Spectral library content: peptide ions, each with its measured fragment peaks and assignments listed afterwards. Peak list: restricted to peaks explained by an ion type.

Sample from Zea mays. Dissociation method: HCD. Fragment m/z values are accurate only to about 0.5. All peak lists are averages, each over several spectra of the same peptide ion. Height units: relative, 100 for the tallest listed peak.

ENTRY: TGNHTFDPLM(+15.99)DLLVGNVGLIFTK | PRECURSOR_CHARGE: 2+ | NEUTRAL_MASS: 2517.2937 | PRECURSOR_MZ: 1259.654
Mass,norm. int.,assignment
147.2,13,y1+
248.2,18,y2+
382.3,26,a4+
395.3,40,y3+
410.3,26,b4+
483.4,13,a5+
493.3,19,b5-H2O+
508.4,24,y4+
511.3,29,b5+
512.3,12,b5+ isotope
623.5,18,b11++
630.4,11,a6+
640.4,17,b6-H2O+
658.5,17,b6+
678.5,29,y6+
736.6,16,b13++
755.5,29,b7-H2O+
773.4,100,b7+
774.4,35,b7+ isotope
777.6,12,y7+
891.6,12,y8+
948.6,44,y9+
949.6,24,y9+ isotope
983.6,13,b9+
1047.8,19,y10+
1048.7,11,y10+ isotope
1142.7,19,y11-H2O+
1160.8,12,y11+
1245.5,12,b11+
1250.8,10,precursor-H2O++
1273.9,14,y12+
1471.8,18,b13+
1472.9,12,b13+ isotope
1746.0,20,y16+
1747.0,20,y16+ isotope
Probability: 99%

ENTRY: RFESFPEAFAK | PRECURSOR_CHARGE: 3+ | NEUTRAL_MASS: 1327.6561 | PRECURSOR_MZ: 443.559
Mass,norm. int.,assignment
130.1,14,y1-NH3+
147.2,29,y1+
183.2,6,y3++
201.1,15,y2-NH3+
217.2,6,b3++
218.2,27,y2+
276.2,9,a2+
287.3,6,b2-NH3+
304.2,18,b2+
331.8,32,y6++
348.2,7,y3-NH3+
365.3,20,y3+
405.3,15,a3+ or y7++
416.2,8,b3-NH3+
433.3,48,b3+
434.4,11,b3+ isotope
436.3,34,y4+
437.3,7,y4+ isotope
520.3,100,b4+
521.3,31,b4+ isotope
547.4,9,b9-H2O++ or y5-H2O+
565.4,27,y5+
566.4,9,y5+ isotope
662.5,53,y6+
663.4,19,y6+ isotope
667.4,31,b5+
668.5,13,b5+ isotope
Probability: 99%